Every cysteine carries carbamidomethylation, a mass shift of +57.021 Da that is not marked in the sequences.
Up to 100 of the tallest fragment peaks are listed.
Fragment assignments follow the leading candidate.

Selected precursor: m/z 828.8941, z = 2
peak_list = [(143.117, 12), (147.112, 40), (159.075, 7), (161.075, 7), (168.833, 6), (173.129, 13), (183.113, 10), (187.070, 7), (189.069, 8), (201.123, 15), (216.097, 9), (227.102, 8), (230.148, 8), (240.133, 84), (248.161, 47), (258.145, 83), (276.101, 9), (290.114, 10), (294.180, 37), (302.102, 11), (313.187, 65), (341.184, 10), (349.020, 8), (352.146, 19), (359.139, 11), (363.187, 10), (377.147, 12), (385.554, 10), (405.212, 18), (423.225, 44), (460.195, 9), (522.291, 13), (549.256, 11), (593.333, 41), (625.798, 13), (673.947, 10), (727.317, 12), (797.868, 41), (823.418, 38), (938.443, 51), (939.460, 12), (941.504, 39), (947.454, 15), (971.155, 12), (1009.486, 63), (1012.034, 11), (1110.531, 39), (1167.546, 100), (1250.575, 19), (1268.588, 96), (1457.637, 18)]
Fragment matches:
147.112	y_1+
159.075	internal TG
161.075	internal GM-CO
173.129	a_2+
183.113	b_2-H2O+
187.070	internal AD
189.069	internal GM
201.123	b_2+
230.148	a_3+
240.133	b_3-H2O+
258.145	b_3+
276.101	internal SGM
290.114	internal GMT
294.180	y_2+
377.147	internal SGMT
405.212	y_3-H2O+
423.225	y_3+
522.291	y_4+
593.333	y_5+
625.798	y_12-H2O++
823.418	y_7+
938.443	y_8+
1009.486	y_9+
1110.531	y_10+
1167.546	y_11+
1250.575	y_12-H2O+
1268.588	y_12+
Matches: {"LSGMTGTADTEAVEFK": "very strong"}
Chemical formula: C70H113N17O27S
Monoisotopic mass: 1655.7713 Da
Precursor mass error: +1.4 ppm
Intensity explained: 68%
Backbone bonds with an ion: 13 of 15
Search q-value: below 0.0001
Species: Bdellovibrio bacteriovorus

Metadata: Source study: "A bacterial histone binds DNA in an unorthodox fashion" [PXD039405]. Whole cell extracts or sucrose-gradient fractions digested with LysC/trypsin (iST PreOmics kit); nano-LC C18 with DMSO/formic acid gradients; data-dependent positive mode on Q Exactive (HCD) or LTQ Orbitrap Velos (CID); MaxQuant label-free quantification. Sample conditions: organism: Bdellovibrio bacteriovorus; material: cells; extract: whole cell extract; method: Q Exactive, HCD, 120 min gradient. Digestion enzyme: trypsin. Precursor fragmentation: HCD.